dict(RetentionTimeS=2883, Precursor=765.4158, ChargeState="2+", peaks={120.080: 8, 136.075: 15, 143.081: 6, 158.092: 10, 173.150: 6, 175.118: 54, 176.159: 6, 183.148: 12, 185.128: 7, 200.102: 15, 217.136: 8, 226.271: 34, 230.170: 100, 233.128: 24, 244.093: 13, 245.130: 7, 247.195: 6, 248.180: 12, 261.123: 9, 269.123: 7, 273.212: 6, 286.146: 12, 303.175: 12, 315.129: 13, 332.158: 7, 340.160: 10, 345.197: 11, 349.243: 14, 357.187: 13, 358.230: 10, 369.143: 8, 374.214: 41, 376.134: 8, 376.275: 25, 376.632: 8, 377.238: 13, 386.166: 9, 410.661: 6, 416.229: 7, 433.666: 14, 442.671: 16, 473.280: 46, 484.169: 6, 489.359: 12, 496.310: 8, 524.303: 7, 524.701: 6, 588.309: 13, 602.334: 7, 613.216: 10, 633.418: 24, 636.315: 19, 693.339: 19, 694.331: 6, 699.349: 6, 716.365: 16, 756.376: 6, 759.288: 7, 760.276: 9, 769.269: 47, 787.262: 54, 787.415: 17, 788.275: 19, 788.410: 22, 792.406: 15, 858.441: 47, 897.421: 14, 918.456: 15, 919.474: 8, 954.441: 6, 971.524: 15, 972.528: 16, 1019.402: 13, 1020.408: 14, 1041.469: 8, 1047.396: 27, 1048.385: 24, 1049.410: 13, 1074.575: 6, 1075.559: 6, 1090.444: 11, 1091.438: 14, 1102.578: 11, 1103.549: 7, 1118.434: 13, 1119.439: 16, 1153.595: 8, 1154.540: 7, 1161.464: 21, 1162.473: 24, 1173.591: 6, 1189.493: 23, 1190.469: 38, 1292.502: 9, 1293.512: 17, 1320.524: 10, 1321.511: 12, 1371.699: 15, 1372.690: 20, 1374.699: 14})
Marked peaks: 120.080 is immonium F, 230.170 is whole tag, 349.243 is a1, 376.275 is y1, 377.238 is b1, 489.359 is y2, 496.310 is a2, 524.303 is b2, 633.418 is y4, 897.421 is b5, 954.441 is b6, 1041.469 is b7, 1153.595 is y8, 1154.540 is b8
Ranking:
* (tmt)-FFEEDGSLK(tmt): 0.90
Modifications: a TMT 6/10/11-plex tag on the N-terminus and a TMT 6/10/11-plex tag on K9
Elemental formula: C65[13C]8H110N12[15N]2O21
Mass error: -0.6 ppm
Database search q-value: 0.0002
Protein: BRCA1-A complex subunit Abraxas 1 (ABRAXAS1, Q6UWZ7)
Measured neutral mass: 1528.817 Da

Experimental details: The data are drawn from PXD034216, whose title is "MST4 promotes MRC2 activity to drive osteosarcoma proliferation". The sample analysed here came from Homo sapiens. Proteins were proteolysed with trypsin. MS instrument: Orbitrap Fusion | fragmentation: HCD.